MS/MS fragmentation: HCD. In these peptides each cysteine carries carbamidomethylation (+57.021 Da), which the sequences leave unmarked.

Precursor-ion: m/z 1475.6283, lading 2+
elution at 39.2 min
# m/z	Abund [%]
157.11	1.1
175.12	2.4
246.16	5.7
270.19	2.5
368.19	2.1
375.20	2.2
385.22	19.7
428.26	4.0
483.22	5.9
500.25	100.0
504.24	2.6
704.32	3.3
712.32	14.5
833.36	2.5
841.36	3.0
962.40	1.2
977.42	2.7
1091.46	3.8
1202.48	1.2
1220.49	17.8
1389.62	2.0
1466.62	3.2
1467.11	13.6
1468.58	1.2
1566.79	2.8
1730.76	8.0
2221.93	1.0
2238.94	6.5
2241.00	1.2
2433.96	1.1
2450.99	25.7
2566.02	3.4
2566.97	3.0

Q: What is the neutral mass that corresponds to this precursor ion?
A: 2949.242 Da, from (m/z − 1.00728) × 2.

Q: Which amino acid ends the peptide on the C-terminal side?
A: The residue is arginine (R).

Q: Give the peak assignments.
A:
ion	m/z
y1 +R	175.12
y2 +A	246.16
y3 +E	375.20
y4 +E	504.24
y6 +AE	704.32
y7 +E	833.36
y8 +E	962.40
y9 +E	1091.46
y10 +E	1220.49
y19	2238.94
y21 +PD	2450.99
y22 +D	2566.02
b2 +RL	270.19
b3 +D	385.22
b4 +D	500.25
b6 +PD	712.32
b7 +E	841.36
b15	1730.76
y1-H2O	157.11
y10-H2O	1202.48
y19-NH3	2221.93
y21-NH3	2433.96
b3-NH3	368.19
b4-NH3	483.22
precursor-H2O++	1466.62
precursor-NH3++	1467.11

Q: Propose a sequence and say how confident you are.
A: RLDDPDEANQNYLADEEEEAEEEAR
Confidence: confident, 99%